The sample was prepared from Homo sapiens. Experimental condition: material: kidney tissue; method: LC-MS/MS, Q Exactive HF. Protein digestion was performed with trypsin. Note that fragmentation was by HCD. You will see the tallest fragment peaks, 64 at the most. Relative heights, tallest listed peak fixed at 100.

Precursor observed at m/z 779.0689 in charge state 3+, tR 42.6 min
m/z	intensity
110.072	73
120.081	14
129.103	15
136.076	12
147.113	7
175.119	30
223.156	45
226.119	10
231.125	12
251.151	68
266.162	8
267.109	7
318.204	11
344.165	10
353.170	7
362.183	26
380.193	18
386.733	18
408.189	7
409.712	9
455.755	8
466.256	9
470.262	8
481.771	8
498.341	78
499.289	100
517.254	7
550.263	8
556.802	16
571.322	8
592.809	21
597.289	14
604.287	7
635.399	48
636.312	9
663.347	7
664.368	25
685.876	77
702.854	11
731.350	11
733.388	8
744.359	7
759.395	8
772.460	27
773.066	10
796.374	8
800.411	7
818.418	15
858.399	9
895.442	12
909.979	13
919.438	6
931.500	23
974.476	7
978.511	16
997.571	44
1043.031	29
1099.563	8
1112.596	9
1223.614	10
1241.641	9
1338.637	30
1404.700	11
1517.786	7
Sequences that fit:
1. HLEHSTIIYEDPQHHPLLR: 0.99
Modified residues: none; Calculated mass: 2334.1869 Da; Precursor error: -0.9 ppm; Matched intensity: 75%; From protein: DDB1- and CUL4-associated factor 7 (DCAF7, P61962); Species: Homo sapiens; Order not fixed by the main ion series: P12-Q13, P16-L18
Ions assigned:
- immonium H, 110.072
- immonium Y, 136.076
- y1, 175.119
- a2, 223.156
- internal PQ, 226.119
- b2, 251.151
- internal EH, 267.109
- y5 2+, 318.204
- b6-H2O 2+, 344.165
- b6 2+, 353.170
- b3-H2O, 362.183
- b3, 380.193
- y6 2+, 386.733
- b7 2+, 409.712
- b8 2+, 466.256
- y4, 498.341
- y8 2+, 499.289
- b4, 517.254
- y9 2+, 556.802
- internal PQHHP, 597.289
- b5, 604.287
- y5, 635.399
- y11 2+, 702.854
- y18 3+, 733.388
- y12 2+, 759.395
- y6, 772.460
- precursor-H2O 3+, 773.066
- b7-H2O, 800.411
- b7, 818.418
- y15 2+, 909.979
- b15 2+, 919.438
- b8, 931.500
- y16 2+, 978.511
- y8, 997.571
- y17 2+, 1043.031
- y9, 1112.596
- b10, 1223.614
- y10, 1241.641
- b11, 1338.637
- y11, 1404.700
- y12, 1517.786